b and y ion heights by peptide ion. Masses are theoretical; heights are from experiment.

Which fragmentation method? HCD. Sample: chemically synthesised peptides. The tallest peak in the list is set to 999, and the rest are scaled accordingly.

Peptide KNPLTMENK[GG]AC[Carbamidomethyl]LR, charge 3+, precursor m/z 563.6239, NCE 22
175.119(110)(y1) 243.145(200)(b2) 288.203(50)(y2) 381.208(90)(y5^2+) 438.229(180)(y6^2+) 448.234(320)(y3) 453.282(80)(b4) 502.751(90)(y7^2+) 519.271(669)(y4) 568.271(150)(y8^2+)
585.800(260)(b9^2+) 618.795(120)(y9^2+) 621.319(100)(b10^2+) 675.337(60)(y10^2+) 685.370(130)(b6) 723.863(999)(y11^2+) 757.876(50)(b12^2+) 761.409(120)(y5) 780.885(350)(y12^2+) 814.413(140)(b7)
875.452(150)(y6) 928.456(110)(b8)

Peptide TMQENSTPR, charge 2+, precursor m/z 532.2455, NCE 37
233.095(131)(b2) 272.172(416)(y2) 373.219(178)(y3) 460.251(119)(y4) 574.294(404)(y5) 703.337(701)(y6) 831.396(999)(y7)

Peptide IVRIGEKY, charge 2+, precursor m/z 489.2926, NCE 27
182.081(330)(y1) 213.160(110)(b2) 310.176(180)(y2) 369.261(130)(b3) 383.216(20)(y6^2+) 398.756(370)(b7^2+) 432.751(60)(y7^2+) 482.345(70)(b4) 496.240(30)(y4) 539.366(80)(b5)
609.324(60)(y5) 668.409(999)(b6) 765.425(200)(y6) 796.504(509)(b7) 864.494(170)(y7)

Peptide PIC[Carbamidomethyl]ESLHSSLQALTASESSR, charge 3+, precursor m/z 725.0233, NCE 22
211.144(91)(b2) 349.183(45)(y3) 478.226(91)(y4) 506.232(91)(b9^2+) 562.774(136)(b10^2+) 565.258(318)(y5) 626.803(454)(b11^2+) 636.295(454)(y6) 662.322(999)(b12^2+) 718.864(545)(b13^2+)
737.342(863)(y7) 769.388(318)(b14^2+) 804.906(91)(b15^2+) 848.422(91)(b16^2+) 850.427(272)(y8) 901.948(45)(y17^2+) 921.464(227)(y9) 956.459(45)(b18^2+) 981.963(318)(y18^2+) 1038.505(45)(y19^2+)
1049.522(136)(y10) 1124.541(91)(b10)

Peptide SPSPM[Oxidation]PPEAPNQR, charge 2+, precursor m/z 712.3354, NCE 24
185.092(40)(b2) 272.124(40)(b3) 369.177(10)(b4) 454.733(190)(y8^2+) 514.273(90)(y4) 516.212(270)(b5) 528.251(70)(y9^2+) 576.777(999)(y10^2+) 585.310(90)(y5) 613.265(20)(b6)
620.293(490)(y11^2+) 668.819(70)(y12^2+) 811.406(60)(y7) 839.360(40)(b8) 908.458(599)(y8) 910.398(50)(b9) 1055.494(30)(y9) 1152.547(70)(y10) 1239.579(60)(y11)

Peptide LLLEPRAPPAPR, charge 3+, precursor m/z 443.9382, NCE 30
175.119(20)(y1) 227.175(90)(b2) 431.256(579)(y8^2+) 440.262(20)(y4) 495.778(70)(y9^2+) 537.314(40)(y5) 552.320(999)(y10^2+) 608.352(30)(y6) 608.862(370)(y11^2+)

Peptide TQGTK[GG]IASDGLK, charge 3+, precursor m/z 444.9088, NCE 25
147.113(60)(y1) 230.114(340)(b2) 260.142(10)(y5^2+) 260.197(10)(y2) 287.135(20)(b3) 295.661(30)(y6^2+) 315.664(50)(b5^2+) 317.218(140)(y3) 352.203(20)(y7^2+) 372.206(40)(b6^2+)
388.183(40)(b4) 407.725(20)(b7^2+) 432.245(80)(y4) 473.272(100)(y8^2+) 519.277(480)(y5) 523.796(120)(y9^2+) 552.306(240)(y10^2+) 590.314(999)(y6) 616.336(30)(y11^2+) 630.321(110)(b5)
703.398(350)(y7) 743.405(30)(b6) 945.536(20)(y8)

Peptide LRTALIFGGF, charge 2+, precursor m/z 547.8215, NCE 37
166.086(999)(y1) 223.108(460)(y2) 270.192(40)(b2) 280.129(130)(y3) 371.240(20)(b3) 427.198(60)(y4) 442.277(80)(b4) 555.361(559)(b5) 668.445(759)(b6) 815.514(240)(b7)
872.535(240)(b8) 929.557(260)(b9)

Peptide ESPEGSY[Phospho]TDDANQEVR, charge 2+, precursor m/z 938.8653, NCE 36
175.119(370)(y1) 217.082(50)(b2) 274.187(420)(y2) 314.135(60)(b3) 403.230(240)(y3) 443.177(20)(b4) 531.289(250)(y4) 645.331(370)(y5) 716.369(999)(y6) 717.780(20)(y12^2+)
830.260(80)(b7) 830.828(460)(y14^2+) 831.396(659)(y7) 946.422(519)(y8) 1047.470(849)(y9) 1290.500(290)(y10) 1377.532(230)(y11) 1434.553(559)(y12) 1563.596(50)(y13)

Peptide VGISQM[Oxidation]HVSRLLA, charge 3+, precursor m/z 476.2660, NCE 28
157.097(90)(b2) 203.139(20)(y2) 270.181(10)(b3) 398.245(10)(y7^2+) 471.763(40)(y8^2+) 472.324(20)(y4) 478.237(70)(b9^2+) 535.792(40)(y9^2+) 559.356(110)(y5) 579.308(589)(y10^2+)
635.850(230)(y11^2+) 658.425(60)(y6) 664.361(999)(y12^2+) 669.372(10)(b12^2+) 769.366(30)(b7) 795.484(60)(y7) 942.519(20)(y8)

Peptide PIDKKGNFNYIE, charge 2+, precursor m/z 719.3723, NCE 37
148.060(609)(y1) 211.144(999)(b2) 261.145(859)(y2) 326.171(989)(b3) 377.216(40)(b7^2+) 424.208(50)(y3) 450.751(310)(b8^2+) 454.266(390)(b4) 507.772(739)(b9^2+) 582.361(220)(b5)
589.304(440)(b10^2+) 639.382(120)(b6) 645.846(30)(b11^2+) 753.425(190)(b7) 900.494(360)(b8) 984.479(60)(y8) 1014.537(330)(b9) 1112.573(60)(y9) 1177.600(220)(b10) 1227.600(100)(y10)
1340.684(20)(y11)